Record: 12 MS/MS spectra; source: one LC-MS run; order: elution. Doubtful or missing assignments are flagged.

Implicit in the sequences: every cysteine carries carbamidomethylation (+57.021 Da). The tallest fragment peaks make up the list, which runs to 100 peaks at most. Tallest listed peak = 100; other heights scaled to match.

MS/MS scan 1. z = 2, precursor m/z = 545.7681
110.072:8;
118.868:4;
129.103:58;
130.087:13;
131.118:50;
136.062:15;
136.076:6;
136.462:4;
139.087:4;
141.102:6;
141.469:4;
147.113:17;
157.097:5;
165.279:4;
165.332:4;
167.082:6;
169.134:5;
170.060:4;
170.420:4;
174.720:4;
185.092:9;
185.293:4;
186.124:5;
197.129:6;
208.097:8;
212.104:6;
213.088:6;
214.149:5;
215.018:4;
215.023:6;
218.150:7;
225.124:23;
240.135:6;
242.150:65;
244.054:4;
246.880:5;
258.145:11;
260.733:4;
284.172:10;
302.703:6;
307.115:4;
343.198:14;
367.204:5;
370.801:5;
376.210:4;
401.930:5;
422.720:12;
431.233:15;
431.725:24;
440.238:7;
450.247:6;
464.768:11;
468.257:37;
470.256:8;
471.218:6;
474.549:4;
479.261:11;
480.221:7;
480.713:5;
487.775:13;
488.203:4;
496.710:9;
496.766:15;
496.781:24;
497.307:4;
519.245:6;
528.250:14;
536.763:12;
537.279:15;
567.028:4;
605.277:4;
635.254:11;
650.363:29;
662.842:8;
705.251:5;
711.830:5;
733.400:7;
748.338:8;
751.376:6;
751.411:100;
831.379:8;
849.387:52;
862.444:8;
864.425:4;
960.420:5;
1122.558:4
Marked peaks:
ion	m/z
y1	147.113
y2	284.172
y4	468.257
y5	635.254
y6	748.338
y7	849.387
b2	242.150
b3	343.198
y1-H2O	129.103
y1-NH3	130.087
y4-H2O	450.247
y5-H3PO4	537.279
y6-H3PO4	650.363
y7-H3PO4	751.411
y7-H2O	831.379
y7-H3PO4^2	376.210
y8-NH3	960.420
y8-H3PO4^2	440.238
y8-H2O^2	480.221
y8-NH3^2	480.713
b2-NH3	225.124
parent-H3PO4^2	496.781
parent-H2O^2	536.763
internal-PS-CO	157.097
internal-PS-H2O	167.082
internal-PS	185.092
imm(H)	110.072
Interpretation: LQTLS(ph)PSHK
Chance of being right: 99%
PTMs: phosphorylation on S5
Mass error: -0.3 ppm
Matched intensity: 56%
Cleavages seen: 6 of 8
Protein's organism: Homo sapiens
Observed mass: 1089.522 Da

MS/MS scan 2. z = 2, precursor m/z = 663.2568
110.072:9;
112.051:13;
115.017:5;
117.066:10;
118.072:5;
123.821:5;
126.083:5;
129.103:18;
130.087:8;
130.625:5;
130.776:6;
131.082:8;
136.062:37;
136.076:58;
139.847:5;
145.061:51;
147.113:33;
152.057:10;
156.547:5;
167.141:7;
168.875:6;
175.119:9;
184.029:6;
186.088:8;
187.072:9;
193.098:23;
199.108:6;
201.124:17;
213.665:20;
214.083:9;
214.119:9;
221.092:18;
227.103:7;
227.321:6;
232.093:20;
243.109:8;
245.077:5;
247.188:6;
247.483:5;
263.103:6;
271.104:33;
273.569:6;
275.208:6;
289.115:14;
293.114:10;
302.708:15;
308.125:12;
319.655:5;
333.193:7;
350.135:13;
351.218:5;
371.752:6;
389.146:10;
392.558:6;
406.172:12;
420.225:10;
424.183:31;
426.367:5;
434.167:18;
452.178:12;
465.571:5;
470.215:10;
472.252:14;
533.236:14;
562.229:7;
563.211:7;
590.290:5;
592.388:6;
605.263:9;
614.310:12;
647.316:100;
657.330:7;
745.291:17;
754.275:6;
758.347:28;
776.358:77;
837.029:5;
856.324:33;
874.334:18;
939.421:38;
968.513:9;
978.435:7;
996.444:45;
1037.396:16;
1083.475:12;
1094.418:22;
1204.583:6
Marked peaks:
ion	m/z
y1	147.113
y2	333.193
y3	420.225
y6	745.291
y7	874.334
y8	1037.396
y9	1094.418
b2	145.061
b3	232.093
b4	289.115
b5	452.178
y1-H2O	129.103
y1-NH3	130.087
y5-H3PO4	590.290
y6-H3PO4	647.316
y7-H3PO4	776.358
y7-H2O	856.324
y8-H3PO4	939.421
y8-H3PO4^2	470.215
y9-H3PO4	996.444
y10-H3PO4	1083.475
b3-H2O	214.083
b4-H2O	271.104
b5-H2O	434.167
b6-H2O	563.211
a2	117.066
a5	424.183
internal-EG	187.072
internal-GY-CO	193.098
internal-GY	221.092
internal-YE	293.114
internal-SGY	308.125
internal-GYE	350.135
imm(Y)	136.076
Interpretation: SGSGYEGS(ph)TSWK
Chance of being right: 70%
Runners-up: SGSGYEGST(ph)SWK, probability 25%
The site of the modification is ambiguous.
Protein's organism: Homo sapiens
Observed mass: 1324.499 Da

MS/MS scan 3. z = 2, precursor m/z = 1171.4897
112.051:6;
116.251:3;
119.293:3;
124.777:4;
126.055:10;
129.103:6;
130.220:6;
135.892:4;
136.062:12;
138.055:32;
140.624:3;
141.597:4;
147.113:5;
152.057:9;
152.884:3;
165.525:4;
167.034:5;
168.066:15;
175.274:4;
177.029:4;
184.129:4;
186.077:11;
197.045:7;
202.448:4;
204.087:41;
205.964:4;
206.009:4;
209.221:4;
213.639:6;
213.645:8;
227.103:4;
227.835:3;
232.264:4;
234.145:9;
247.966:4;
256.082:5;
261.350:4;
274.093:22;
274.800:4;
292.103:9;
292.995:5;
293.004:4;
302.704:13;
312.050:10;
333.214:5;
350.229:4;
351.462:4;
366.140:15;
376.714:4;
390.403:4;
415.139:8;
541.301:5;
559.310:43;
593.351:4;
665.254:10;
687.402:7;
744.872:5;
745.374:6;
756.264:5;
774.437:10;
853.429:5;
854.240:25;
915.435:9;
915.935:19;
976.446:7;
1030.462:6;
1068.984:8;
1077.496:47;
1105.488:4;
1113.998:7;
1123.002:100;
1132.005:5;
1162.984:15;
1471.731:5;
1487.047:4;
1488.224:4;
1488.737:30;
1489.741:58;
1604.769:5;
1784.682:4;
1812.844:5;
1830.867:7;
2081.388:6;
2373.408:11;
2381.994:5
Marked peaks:
ion	m/z
y1	147.113
y2	234.145
y3	333.214
y5	559.310
y6	687.402
y7	774.437
y13	1488.737
y13^2	744.872
y16^2	915.435
b7	854.240
y1-H2O	129.103
y5-H2O	541.301
y16-NH3	1812.844
b4-H3PO4	415.139
b7-H3PO4	756.264
parent-NH3^2	1162.984
y13^2+i	745.374
y16^2+i	915.935
Interpretation: ANCS(ph)PEDPCQETVSKPEVSK
Chance of being right: 90%
PTMs: phosphorylation on S4
Mass error: +1.9 ppm
Matched intensity: 25%
Cleavages seen: 8 of 19
Protein's organism: Homo sapiens
Observed mass: 2340.965 Da

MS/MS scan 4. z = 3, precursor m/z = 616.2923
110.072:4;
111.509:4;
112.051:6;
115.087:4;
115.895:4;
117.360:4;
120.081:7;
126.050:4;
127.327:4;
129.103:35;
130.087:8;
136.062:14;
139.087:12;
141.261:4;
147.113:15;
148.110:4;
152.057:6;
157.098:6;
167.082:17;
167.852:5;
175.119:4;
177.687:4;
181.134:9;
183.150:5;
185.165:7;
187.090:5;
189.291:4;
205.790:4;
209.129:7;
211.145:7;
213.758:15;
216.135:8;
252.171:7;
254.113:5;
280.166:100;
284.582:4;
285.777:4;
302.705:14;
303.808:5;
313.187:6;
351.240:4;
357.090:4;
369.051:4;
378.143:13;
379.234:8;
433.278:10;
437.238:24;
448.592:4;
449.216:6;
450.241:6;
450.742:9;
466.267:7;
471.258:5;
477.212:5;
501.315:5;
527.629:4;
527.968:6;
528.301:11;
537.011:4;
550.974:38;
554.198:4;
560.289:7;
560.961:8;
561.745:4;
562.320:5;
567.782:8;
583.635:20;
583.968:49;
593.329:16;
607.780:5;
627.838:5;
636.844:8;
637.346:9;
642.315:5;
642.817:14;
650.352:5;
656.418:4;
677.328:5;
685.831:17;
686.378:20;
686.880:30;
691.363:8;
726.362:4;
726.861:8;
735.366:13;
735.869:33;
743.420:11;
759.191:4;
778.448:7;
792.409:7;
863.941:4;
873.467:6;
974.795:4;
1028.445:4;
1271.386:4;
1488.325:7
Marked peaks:
ion	m/z
y1	147.113
y4	433.278
y5	562.320
y6	691.363
y11^2	642.315
y12^2	685.831
y13^2	735.366
b3	378.143
b4	477.212
y1-H2O	129.103
y1-NH3	130.087
y8-H3PO4	873.467
y8-H3PO4^2	437.238
y11-H3PO4^2	593.329
y12-H3PO4^2	636.844
y13-H3PO4^2	686.378
y13-H2O^2	726.362
b2-H3PO4	167.082
b3-H3PO4	280.166
b4-H3PO4	379.234
b5-H3PO4	466.267
b7-H3PO4	650.352
b8-H3PO4	778.448
a4	449.216
parent-H3PO4^3	583.635
internal-PSK	313.187
y12-H3PO4^2+i	637.346
y13-H3PO4^2+i	686.880
Interpretation: S(ph)PLVSPSKS(ph)LEEGTKK
Chance of being right: 99%
PTMs: phosphorylation on S1 and phosphorylation on S9
Mass error: +1.3 ppm
Matched intensity: 45%
Cleavages seen: 7 of 15
Protein's organism: Homo sapiens
Observed mass: 1845.855 Da

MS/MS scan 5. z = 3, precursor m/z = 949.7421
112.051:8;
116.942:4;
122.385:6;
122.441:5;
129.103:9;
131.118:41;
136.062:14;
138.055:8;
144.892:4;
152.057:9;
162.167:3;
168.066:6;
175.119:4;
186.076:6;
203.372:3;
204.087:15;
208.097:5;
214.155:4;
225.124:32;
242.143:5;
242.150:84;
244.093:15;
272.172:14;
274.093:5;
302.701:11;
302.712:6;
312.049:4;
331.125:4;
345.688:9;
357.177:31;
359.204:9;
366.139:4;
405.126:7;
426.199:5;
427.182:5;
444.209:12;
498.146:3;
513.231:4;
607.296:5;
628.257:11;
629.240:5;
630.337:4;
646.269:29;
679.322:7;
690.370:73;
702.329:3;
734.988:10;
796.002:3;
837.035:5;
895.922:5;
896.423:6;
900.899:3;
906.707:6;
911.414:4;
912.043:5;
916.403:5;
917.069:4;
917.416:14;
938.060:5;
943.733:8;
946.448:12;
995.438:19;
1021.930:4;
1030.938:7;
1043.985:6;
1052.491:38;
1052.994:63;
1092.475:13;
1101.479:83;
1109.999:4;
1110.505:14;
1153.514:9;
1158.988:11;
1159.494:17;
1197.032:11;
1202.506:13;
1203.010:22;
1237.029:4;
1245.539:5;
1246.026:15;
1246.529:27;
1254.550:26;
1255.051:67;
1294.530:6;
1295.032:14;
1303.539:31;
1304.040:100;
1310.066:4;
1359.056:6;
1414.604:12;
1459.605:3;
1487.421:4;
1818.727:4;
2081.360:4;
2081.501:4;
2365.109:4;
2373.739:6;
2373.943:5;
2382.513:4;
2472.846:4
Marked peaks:
ion	m/z
y1	175.119
y2	272.172
y3	359.204
y6	690.370
y6^2	345.688
y10^2	607.296
y12^2	679.322
y16^2	916.403
y18^2	995.438
y20^2	1101.479
y21^2	1158.988
y22^2	1202.506
y23^2	1246.026
y24^2	1303.539
y25^3	912.043
b2	242.150
b3	357.177
b4	444.209
b6	646.269
y12-H3PO4^2	630.337
y17-H3PO4^2	895.922
y18-H3PO4^2	946.448
y20-H3PO4^2	1052.491
y20-H2O^2	1092.475
y21-H3PO4^2	1109.999
y22-H3PO4^2	1153.514
y23-H3PO4^2	1197.032
y23-H2O^2	1237.029
y24-H3PO4^2	1254.550
y24-H2O^2	1294.530
y24-NH3^2	1295.032
y25-NH3^2	1359.056
b2-NH3	225.124
b4-H2O	426.199
b4-NH3	427.182
b5-H2O	513.231
b6-H2O	628.257
b6-NH3	629.240
a2	214.155
parent-H2O^3	943.733
internal-QD	244.093
internal-QDS	331.125
internal-DSSD	405.126
y17-H3PO4^2+i	896.423
y20-H3PO4^2+i	1052.994
y21^2+i	1159.494
y22^2+i	1203.010
y23^2+i	1246.529
y24-H3PO4^2+i	1255.051
Interpretation: LQDSSDPDTGSEEEGSSRLS(ph)PPHSPR
Chance of being right: 80%
Runners-up: LQDSSDPDTGSEEEGSS(ph)RLSPPHSPR, probability 15%
The site of the modification is ambiguous.
Protein's organism: Homo sapiens
Observed mass: 2846.204 Da

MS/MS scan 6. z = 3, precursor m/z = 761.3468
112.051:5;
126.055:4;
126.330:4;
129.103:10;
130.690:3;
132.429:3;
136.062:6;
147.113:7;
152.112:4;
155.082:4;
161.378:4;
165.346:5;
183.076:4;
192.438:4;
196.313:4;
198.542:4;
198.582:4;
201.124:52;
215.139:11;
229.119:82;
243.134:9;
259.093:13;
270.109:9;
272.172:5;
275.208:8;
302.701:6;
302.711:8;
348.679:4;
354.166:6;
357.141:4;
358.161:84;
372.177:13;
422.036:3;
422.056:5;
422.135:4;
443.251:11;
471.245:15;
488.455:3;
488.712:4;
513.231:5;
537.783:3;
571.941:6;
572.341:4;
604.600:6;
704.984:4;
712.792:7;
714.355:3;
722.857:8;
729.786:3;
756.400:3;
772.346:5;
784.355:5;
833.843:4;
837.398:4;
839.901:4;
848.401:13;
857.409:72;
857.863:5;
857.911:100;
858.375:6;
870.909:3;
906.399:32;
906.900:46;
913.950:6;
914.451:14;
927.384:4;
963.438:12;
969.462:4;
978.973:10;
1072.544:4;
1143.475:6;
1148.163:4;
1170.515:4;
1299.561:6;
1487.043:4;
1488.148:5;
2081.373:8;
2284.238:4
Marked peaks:
ion	m/z
y1	147.113
y2	275.208
y9	1170.515
y10	1299.561
y15^2	857.863
y16^2	906.399
b2	229.119
b3	358.161
b4	471.245
y1-H2O	129.103
y5-H3PO4	572.341
y9-H3PO4	1072.544
y13-H3PO4^2	722.857
y16-H3PO4^2	857.409
y17-H3PO4^2	913.950
a2	201.124
a4	443.251
internal-PG	155.082
internal-EL-CO	215.139
internal-EL	243.134
internal-EE	259.093
internal-PGD	270.109
internal-EEL-H2O	354.166
internal-PGDS	357.141
internal-EEL	372.177
internal-PGDSGV	513.231
y16-H3PO4^2+i	857.911
y16^2+i	906.900
Interpretation: VEELPGDSGVEFTHDES(ph)VKK
Chance of being right: 85%
Runners-up: VEELPGDSGVEFT(ph)HDESVKK, probability 15%
The site of the modification is ambiguous.
PTMs: phosphorylation on S17
Mass error: +1.5 ppm
Matched intensity: 71%
Cleavages seen: 8 of 19
Protein's organism: Homo sapiens
Observed mass: 2281.019 Da

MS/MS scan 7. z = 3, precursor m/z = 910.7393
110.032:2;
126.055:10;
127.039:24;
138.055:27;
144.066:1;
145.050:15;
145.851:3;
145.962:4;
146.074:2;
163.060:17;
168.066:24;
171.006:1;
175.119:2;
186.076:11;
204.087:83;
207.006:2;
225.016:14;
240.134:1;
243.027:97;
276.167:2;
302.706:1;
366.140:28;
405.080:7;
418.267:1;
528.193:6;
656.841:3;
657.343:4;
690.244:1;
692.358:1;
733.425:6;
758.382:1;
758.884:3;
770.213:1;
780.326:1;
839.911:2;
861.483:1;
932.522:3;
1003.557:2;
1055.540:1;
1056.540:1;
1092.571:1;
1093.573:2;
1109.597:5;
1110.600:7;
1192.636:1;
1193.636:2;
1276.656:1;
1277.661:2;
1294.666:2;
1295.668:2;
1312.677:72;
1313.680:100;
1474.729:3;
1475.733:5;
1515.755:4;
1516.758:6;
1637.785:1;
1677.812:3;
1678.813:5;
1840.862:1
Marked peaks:
ion	m/z
y4	418.267
y7	733.425
y8	861.483
y9	932.522
y10	1003.557
Interpretation: VVHASGDASY(ph)SAGDSGDAAAQPAFTGIK
Chance of being right: 15%
Runners-up: VVHASGDASYSAGDS(ph)GDAAAQPAFTGIK, probability 10%; VVHASGDAS(ph)YSAGDSGDAAAQPAFTGIK, probability 10%; VVHAS(ph)GDASYSAGDSGDAAAQPAFTGIK, probability 10%
The site of the modification is ambiguous.
Observed mass: 2729.196 Da

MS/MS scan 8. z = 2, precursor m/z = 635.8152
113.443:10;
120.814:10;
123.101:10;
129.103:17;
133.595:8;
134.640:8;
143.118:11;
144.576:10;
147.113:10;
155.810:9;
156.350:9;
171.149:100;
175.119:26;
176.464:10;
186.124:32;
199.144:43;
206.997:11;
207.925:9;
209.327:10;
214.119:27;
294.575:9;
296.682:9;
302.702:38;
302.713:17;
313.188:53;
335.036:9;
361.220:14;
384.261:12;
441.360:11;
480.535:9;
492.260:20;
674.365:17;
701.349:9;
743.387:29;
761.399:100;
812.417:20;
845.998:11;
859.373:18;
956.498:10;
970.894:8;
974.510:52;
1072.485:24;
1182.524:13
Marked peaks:
ion	m/z
y1	175.119
y3	361.220
y4	492.260
y7	859.373
y9	1072.485
b2	199.144
b3	313.188
y6-H3PO4	674.365
y7-H3PO4	761.399
y9-H3PO4	974.510
a2	171.149
internal-VN-CO	186.124
internal-VN	214.119
Interpretation: VVNVSS(ph)IMSVR
Chance of being right: 90%
Runners-up: VVNVS(ph)SIMSVR, probability 5%
The site of the modification is ambiguous.
PTMs: phosphorylation on S6
Mass error: +0.5 ppm
Matched intensity: 59%
Cleavages seen: 6 of 10
Protein's organism: Homo sapiens
Observed mass: 1269.616 Da

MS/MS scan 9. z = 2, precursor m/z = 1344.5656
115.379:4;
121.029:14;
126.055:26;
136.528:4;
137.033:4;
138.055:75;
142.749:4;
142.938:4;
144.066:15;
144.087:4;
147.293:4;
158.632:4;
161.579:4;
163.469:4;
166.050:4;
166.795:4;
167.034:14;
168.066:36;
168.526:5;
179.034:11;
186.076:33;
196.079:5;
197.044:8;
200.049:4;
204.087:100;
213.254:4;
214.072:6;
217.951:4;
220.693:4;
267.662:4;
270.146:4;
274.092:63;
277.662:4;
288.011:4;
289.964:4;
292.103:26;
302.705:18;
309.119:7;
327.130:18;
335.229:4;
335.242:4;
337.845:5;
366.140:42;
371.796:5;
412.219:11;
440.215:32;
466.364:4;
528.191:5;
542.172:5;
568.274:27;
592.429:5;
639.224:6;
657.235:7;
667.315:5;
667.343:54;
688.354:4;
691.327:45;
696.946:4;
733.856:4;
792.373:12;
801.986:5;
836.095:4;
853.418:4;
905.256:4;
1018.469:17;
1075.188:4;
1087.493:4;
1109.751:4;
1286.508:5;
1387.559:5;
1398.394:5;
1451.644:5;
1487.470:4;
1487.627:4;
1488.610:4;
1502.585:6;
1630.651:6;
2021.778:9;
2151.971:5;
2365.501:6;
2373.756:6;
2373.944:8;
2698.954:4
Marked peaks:
ion	m/z
y7	691.327
y8	792.373
y10	1018.469
y12	1286.508
y13	1387.559
y14	1502.585
y16	1630.651
y19	2021.778
b3	327.130
b4	440.215
b5	568.274
b6	667.343
y11-H3PO4	1087.493
b3-H2O	309.119
a4	412.219
Interpretation: (pyro)-QSQIQVFEDGADTTS(ph)PETPDSSASK
Chance of being right: 95%
PTMs: cyclisation to pyroglutamate on the N-terminus and phosphorylation on S15
Mass error: +1.6 ppm
Matched intensity: 26%
Cleavages seen: 11 of 24
Protein's organism: Homo sapiens
Observed mass: 2687.117 Da

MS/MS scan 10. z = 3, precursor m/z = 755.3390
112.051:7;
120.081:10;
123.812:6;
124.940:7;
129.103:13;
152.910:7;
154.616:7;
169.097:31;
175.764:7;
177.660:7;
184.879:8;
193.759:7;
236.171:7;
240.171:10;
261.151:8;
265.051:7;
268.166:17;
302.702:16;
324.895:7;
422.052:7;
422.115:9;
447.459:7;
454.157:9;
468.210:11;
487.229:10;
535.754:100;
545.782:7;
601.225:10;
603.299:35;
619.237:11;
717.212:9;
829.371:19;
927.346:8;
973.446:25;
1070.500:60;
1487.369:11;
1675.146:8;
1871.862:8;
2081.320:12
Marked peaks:
ion	m/z
y5	603.299
y9	973.446
y9^2	487.229
y10	1070.500
y10^2	535.754
b6	717.212
b8	927.346
y1-H2O	129.103
b6-H3PO4	619.237
b8-H3PO4	829.371
internal-PA	169.097
internal-PAV	268.166
internal-PPGTD	468.210
imm(F)	120.081
Interpretation: ES(ph)GTDFPIPAVPPGTDPETEK
Chance of being right: 60%
Runners-up: ESGT(ph)DFPIPAVPPGTDPETEK, probability 30%
The site of the modification is ambiguous.
Protein's organism: Homo sapiens
Observed mass: 2262.995 Da

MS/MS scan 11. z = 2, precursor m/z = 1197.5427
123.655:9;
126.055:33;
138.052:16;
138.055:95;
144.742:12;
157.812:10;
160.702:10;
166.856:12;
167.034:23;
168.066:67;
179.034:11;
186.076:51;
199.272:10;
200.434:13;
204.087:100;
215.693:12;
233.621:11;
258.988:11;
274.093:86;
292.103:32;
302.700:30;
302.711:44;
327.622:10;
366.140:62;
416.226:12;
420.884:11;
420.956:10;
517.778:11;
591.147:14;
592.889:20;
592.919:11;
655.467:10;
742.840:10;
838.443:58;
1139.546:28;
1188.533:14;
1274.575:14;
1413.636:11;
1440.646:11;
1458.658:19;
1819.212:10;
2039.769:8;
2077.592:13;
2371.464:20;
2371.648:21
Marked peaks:
ion	m/z
y4	416.226
y8	838.443
b12	1274.575
b14-H3PO4	1458.658
parent-H2O^2	1188.533
Interpretation: SFSTGSDLGHWVTT(ph)PPDIPGSR
Chance of being right: 45%
Runners-up: S(ph)FSTGSDLGHWVTTPPDIPGSR, probability 10%; SFSTGSDLGHWVT(ph)TPPDIPGSR, probability 10%
The site of the modification is ambiguous.
Observed mass: 2393.071 Da

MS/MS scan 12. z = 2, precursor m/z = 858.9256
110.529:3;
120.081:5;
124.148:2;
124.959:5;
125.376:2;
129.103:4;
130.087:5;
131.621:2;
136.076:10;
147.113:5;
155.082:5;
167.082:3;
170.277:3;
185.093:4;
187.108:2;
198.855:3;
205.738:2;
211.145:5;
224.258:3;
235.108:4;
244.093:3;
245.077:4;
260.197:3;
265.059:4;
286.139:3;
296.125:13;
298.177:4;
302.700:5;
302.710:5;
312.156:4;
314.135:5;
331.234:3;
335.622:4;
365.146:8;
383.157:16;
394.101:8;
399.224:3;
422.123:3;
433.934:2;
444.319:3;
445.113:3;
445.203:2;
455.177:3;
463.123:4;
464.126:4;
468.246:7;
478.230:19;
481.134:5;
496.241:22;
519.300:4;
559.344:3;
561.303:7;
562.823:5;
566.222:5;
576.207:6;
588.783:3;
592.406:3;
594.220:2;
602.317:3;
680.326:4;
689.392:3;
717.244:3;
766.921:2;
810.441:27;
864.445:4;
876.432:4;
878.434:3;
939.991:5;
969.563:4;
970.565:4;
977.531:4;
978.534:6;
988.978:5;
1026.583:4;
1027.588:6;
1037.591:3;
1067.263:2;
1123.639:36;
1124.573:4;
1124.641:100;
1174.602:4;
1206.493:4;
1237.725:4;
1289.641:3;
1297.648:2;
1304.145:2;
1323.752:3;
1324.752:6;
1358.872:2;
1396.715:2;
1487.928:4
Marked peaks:
ion	m/z
y1	147.113
y2	260.197
y3	331.234
y4	444.319
y5	559.344
y9	969.563
y10	1026.583
y11	1123.639
y13	1323.752
b2	265.059
b3	394.101
b4	481.134
b5	594.220
y1-H2O	129.103
y1-NH3	130.087
y15-NH3^2	766.921
b2-H3PO4	167.082
b3-H3PO4	296.125
b4-H3PO4	383.157
b4-H2O	463.123
b5-H3PO4	496.241
b5-H2O	576.207
a5	566.222
internal-SLP	298.177
internal-PES	314.135
y9+i	970.565
Interpretation: S(ph)PESLPGPALEDIAIK
Chance of being right: 99%
PTMs: phosphorylation on S1
Mass error: -1.0 ppm
Matched intensity: 32%
Cleavages seen: 11 of 15
Protein's organism: Homo sapiens
Observed mass: 1715.837 Da

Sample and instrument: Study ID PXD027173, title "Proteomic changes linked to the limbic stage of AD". organism=Homo sapiens. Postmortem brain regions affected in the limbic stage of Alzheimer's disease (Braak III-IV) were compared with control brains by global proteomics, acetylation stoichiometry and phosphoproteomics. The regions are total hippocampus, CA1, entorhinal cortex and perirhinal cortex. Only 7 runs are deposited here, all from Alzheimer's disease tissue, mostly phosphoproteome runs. The sample: material: brain tissue, hippocampal formation; clinical group: Alzheimer's disease (Braak stage III-IV); extract: Fe(III)-IMAC phosphopeptide enrichment. The enzyme used for digestion was trypsin. These are HCD spectra acquired on Q Exactive HF.